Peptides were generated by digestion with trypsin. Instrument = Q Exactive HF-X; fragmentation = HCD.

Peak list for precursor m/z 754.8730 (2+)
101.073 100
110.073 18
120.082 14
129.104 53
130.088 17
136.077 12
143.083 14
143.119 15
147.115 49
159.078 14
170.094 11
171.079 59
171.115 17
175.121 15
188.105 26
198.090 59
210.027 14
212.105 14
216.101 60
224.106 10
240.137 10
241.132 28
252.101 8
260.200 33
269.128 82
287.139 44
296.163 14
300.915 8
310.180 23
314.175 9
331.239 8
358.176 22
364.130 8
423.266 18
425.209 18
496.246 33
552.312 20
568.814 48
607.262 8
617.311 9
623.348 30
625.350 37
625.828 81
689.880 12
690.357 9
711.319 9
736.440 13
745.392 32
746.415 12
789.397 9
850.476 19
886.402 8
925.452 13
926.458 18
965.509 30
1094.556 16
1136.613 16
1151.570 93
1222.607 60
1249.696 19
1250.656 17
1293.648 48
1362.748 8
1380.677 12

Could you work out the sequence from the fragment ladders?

For precursor m/z 754.8730 and charge 2+: neutral mass 1507.731 Da.

Beginning at water plus a proton (19.018), read the y ions from the C-terminus:
y1 147.115: +128.097 = K
y2 310.180: +163.065 = Y
y3 423.266: +113.086 = L/I
y4 552.312: +129.046 = E
y5 623.348: +71.036 = A
y6 736.440: +113.092 = L/I
y7 850.476: +114.036 = N
y8 965.509: +115.033 = D
y9 1094.556: +129.047 = E
y10 1151.570: +57.014 = G
y11 1222.607: +71.037 = A
y12 1293.648: +71.041 = A
y13 1380.677: +87.029 = S
Taking the last y ion from MH+ leaves 128.06 = perhaps Q, or A + G (order unknown)

From the N-terminus, the b series, with one proton (1.007) as its origin:
b2 216.101: +215.094 = perhaps N + T, or Q + S (order unknown)
b3 287.139: +71.038 = A
b4 358.176: +71.037 = A
b 886.402: +528.226 = a stretch that the mass alone does not identify

Sequence with mass gaps: [128.06]SAAGEDNLAELYK. I and L are not distinguished.

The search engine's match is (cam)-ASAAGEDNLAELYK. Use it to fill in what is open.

- (cam)-A: calculated 128.059, observed 128.06
Its calculated mass is 1507.715 Da, and the precursor gives 1507.731.

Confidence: strong
Peak annotations: 147.115 [y1]; 310.180 [y2]; 423.266 [y3]; 552.312 [y4]; 623.348 [y5]; 736.440 [y6]; 850.476 [y7]; 965.509 [y8]; 1094.556 [y9]; 1151.570 [y10]; 1222.607 [y11]; 1293.648 [y12]; 1380.677 [y13]; 216.101 [b2]; 287.139 [b3]; 358.176 [b4]; 886.402 [b9]; 129.104 [y1-18]; 130.088 [y1-17]; 198.090 [b2-18]; 269.128 [b3-18]; 101.073 [a1]; 188.105 [a2]; 143.083 [AA internal]; 159.078 [SA internal]; 296.163 [LAE-18 internal]; 314.175 [LAE internal]; 136.077 [imm Y]